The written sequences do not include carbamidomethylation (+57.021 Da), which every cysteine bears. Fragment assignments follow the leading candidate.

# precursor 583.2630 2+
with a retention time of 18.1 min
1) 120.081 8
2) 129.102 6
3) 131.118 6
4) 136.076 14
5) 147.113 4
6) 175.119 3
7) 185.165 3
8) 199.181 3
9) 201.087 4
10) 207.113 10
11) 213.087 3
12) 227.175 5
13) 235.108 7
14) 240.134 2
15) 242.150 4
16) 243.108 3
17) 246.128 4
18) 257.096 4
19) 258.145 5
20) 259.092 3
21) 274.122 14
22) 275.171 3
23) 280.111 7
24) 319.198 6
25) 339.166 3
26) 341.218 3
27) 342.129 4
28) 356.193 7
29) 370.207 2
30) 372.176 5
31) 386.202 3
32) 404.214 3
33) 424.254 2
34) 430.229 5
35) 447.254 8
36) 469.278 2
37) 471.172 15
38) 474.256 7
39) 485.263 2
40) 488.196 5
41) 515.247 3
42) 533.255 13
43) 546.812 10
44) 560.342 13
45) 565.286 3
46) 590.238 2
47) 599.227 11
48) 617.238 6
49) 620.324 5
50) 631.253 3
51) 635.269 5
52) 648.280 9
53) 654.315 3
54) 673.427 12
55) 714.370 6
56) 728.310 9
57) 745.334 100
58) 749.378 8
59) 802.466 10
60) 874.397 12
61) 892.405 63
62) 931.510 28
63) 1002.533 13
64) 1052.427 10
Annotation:
147.113,y1 +K
275.171,y2 +Q
404.214,y3 +E
533.255,y4 +E
648.280,y5 +D
745.334,y6 +P
892.405,y7 +F
1052.427,y8 +C
274.122,b2 +LC
129.102,y1-H2O
258.145,y2-NH3
386.202,y3-H2O
515.247,y4-H2O
631.253,y5-NH3
728.310,y6-NH3
874.397,y7-H2O
246.128,a2
213.087,internal PD
259.092,internal EE
342.129,internal PDE
471.172,internal PDEE
599.227,internal PDEEQ
120.081,Imm-F
Interpretation: LCFPDEEQK - secure, 99%
Monoisotopic mass: 1164.5121 Da
Precursor mass error: -0.6 ppm
Intensity explained: 55%
Bonds covered: 8 of 8
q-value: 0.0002

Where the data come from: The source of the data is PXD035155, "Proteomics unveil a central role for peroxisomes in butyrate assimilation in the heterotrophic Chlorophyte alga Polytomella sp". Origin (species): Polytomella sp. SAG 198.80. Conditions of this sample: strain: SAG 198.80; material: cells; medium: HAP medium with acetate (1 gC/L); time: exponential growth phase. Digest: trypsin. Data were collected on Q Exactive HF.